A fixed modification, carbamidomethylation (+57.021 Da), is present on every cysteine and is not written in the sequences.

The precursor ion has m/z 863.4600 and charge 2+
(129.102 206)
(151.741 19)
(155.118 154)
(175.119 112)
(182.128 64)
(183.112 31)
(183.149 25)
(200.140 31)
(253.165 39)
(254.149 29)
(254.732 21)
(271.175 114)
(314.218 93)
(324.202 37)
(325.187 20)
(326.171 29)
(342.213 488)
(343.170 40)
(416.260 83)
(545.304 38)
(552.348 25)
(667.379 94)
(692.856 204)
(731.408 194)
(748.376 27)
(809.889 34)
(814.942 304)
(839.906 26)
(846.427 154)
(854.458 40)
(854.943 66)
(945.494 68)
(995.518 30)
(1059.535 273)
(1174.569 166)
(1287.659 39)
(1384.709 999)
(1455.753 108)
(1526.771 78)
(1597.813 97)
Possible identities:
1. KAAAPLDNVDSVELQR, probability 99%
Formula: C73H124N22O26 | Cleavages seen: 13 of 15 | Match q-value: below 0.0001 | Source protein: non-specific protein-tyrosine kinase (CCNA_00163, A0A0H3C4L4) | Protein's organism: Caulobacter vibrioides | Observed mass: 1724.905 Da
Explained peaks: 175.119 y1, 416.260 y3, 545.304 y4, 731.408 y6, 846.427 y7, 945.494 y8, 1059.535 y9, 1174.569 y10, 1287.659 y11, 1384.709 y12, 692.856 y12^2, 1455.753 y13, 1526.771 y14, 1597.813 y15, 200.140 b2, 271.175 b3, 342.213 b4, 552.348 b6, 667.379 b7, 995.518 b10, 182.128 b2-H2O, 183.112 b2-NH3, 253.165 b3-H2O, 254.149 b3-NH3, 324.202 b4-H2O, 325.187 b4-NH3, 314.218 a4, 854.458 parent-H2O^2, 854.943 parent-NH3^2, 326.171 internal PLD

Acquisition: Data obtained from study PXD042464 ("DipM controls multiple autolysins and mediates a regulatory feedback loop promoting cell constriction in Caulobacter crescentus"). Source species: Caulobacter vibrioides. The sample: strain: NA1000 derivative; material: cells; extract: anti-FLAG co-immunoprecipitation after formaldehyde crosslinking. Peptides were generated by digestion with trypsin. Measured on Q Exactive Plus (HCD).